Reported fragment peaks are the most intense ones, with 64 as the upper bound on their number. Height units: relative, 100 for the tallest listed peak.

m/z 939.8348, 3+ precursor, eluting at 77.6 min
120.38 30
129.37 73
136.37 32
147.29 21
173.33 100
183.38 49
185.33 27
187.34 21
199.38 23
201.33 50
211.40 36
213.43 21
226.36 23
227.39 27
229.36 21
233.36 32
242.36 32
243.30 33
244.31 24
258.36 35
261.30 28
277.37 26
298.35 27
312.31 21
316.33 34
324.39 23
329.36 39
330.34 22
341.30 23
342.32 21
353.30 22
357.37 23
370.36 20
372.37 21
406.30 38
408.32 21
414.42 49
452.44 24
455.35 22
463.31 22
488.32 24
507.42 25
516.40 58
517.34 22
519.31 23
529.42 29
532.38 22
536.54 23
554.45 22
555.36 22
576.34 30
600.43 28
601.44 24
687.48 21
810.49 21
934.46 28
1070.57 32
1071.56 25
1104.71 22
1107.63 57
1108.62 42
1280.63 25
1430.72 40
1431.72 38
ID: SLQEAVM[Oxidation]EEIIKPILPAEW[Trp->Kynurenin]LTSATK
Reliability: 40%
Could also be: another sequence or form 60%
Measured neutral mass: 2816.483 Da
Peaks accounted for:
120.38 30 none
129.37 73 none
136.37 32 none
147.29 21 y1
173.33 100 a2
183.38 49 none
185.33 27 none
187.34 21 none
199.38 23 none
201.33 50 b2
211.40 36 none
213.43 21 none
226.36 23 none
227.39 27 none
229.36 21 none
233.36 32 none
242.36 32 none
243.30 33 none
244.31 24 none
258.36 35 none
261.30 28 none
277.37 26 none
298.35 27 none
312.31 21 b3-NH3
316.33 34 none
324.39 23 none
329.36 39 b3
330.34 22 none
341.30 23 none
342.32 21 none
353.30 22 none
357.37 23 none
370.36 20 none
372.37 21 none
406.30 38 y4
408.32 21 none
414.42 49 none
452.44 24 none
455.35 22 none
463.31 22 none
488.32 24 none
507.42 25 y5
516.40 58 none
517.34 22 none
519.31 23 none
529.42 29 b5
532.38 22 none
536.54 23 none
554.45 22 y10++
555.36 22 none
576.34 30 none
600.43 28 a6
601.44 24 none
687.48 21 none
810.49 21 y7
934.46 28 none
1070.57 32 none
1071.56 25 none
1104.71 22 none
1107.63 57 y10
1108.62 42 y10 13C
1280.63 25 none
1430.72 40 y13
1431.72 38 y13 13C

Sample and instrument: Taxonomy: Escherichia coli. The peptides come from proteins digested with trypsin. MS instrument: Orbitrap Fusion Lumos | fragmentation: HCD. Fragments were measured at unit resolution, so match them within 0.5 m/z.